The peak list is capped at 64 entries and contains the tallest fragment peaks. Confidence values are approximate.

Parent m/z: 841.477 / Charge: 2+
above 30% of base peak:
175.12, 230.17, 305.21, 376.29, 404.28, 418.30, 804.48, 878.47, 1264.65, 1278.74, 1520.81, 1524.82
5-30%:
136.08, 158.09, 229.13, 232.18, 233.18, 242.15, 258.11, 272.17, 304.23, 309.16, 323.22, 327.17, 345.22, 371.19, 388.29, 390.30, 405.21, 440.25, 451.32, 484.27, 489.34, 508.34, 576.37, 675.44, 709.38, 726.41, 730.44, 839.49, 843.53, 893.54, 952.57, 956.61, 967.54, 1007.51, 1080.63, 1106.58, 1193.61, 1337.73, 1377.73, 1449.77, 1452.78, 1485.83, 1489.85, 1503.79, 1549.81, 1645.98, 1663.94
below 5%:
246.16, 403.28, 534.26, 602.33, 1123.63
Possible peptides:
* (tmtpro)-IASVEYLQEVAR - 99%
PTMs: a TMTpro tag on the N-terminus; Explained intensity: 43%; Backbone bonds with an ion: 10 of 11; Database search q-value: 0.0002; Protein's organism: Mus musculus; Measured neutral mass: 1680.939 Da
Identified fragments: y1 (175.12) | y2 (246.16) | y3 (345.22) | y5 (602.33) | y7 (878.47) | y8 (1007.51) | y9 (1106.58) | y10 (1193.61) | y11 (1264.65) | b1 (418.30) | b2 (489.34) | b3 (576.37) | b4 (675.44) | b5 (804.48) | b6 (967.54) | b7 (1080.63) | b9 (1337.73) | y1-NH3 (158.09) | y2-NH3 (229.13) | a1 (390.30) | int(LQE) (371.19) | int(YLQ) (405.21) | int(EYLQ) (534.26) | Imm-Y (136.08) | intact tag (305.21)

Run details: The sample is from Mus musculus. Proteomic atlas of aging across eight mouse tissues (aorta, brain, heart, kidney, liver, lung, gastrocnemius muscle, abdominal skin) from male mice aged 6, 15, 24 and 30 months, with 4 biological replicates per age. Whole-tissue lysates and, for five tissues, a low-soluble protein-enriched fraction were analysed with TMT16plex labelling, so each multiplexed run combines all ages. The sample: strain: C57BL/6J; genotype: wild type; mixed in run: ages 6, 15, 24 and 30 months. Digested with trypsin. The instrument was Orbitrap Fusion Lumos.